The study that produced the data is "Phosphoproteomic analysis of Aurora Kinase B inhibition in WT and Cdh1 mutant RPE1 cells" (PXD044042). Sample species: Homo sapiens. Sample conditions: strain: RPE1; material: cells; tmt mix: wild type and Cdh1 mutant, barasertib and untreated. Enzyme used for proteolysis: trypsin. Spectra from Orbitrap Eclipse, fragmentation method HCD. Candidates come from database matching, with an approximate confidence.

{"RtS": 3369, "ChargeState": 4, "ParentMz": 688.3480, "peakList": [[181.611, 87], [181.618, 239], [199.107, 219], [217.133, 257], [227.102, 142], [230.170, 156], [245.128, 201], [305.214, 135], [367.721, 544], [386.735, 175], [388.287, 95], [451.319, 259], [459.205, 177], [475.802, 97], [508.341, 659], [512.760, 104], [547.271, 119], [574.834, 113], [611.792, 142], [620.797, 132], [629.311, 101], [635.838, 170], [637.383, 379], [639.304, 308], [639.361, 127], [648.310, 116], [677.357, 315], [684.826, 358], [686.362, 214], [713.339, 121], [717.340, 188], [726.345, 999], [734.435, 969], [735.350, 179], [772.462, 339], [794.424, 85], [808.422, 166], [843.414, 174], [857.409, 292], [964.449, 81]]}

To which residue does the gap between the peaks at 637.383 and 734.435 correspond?
The match is proline (P): gap 97.052, residue mass 97.053.

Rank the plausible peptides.
(tmtpro)-LRES(ph)PGSEQTPFMTAPEGK(tmtpro), 0.99

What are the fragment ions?
199.107: internal-TP
217.133: internal-PF-CO
227.102: internal-PE
245.128: internal-PF
305.214: cleaved tag
367.721: y4 2+
386.735: b4-H3PO4 2+
451.319: y1
508.341: y2
512.760: b6 2+
547.271: b7-H2O 2+
611.792: b8-H2O 2+
620.797: b8 2+
635.838: b9-H3PO4 2+
637.383: y3
684.826: b9 2+
686.362: b10-H3PO4 2+
726.345: b10-H2O 2+
734.435: y4
735.350: b10 2+
772.462: b4-H3PO4
808.422: b12-H3PO4 2+
857.409: b12 2+
964.449: b14-H2O 2+

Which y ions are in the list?
y1, y2, y3 and y4.

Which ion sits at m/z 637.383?
For m/z 637.383, the assignment is y3: the last 3 residues (EGK), charge 1+.

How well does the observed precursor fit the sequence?
The m/z calculates to 688.3484, so the error is -0.5 ppm.

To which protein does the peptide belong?
Microtubule-actin cross-linking factor 1, isoforms 1/2/3/4/5 (MACF1, Q9UPN3), residues 3328 to 3346.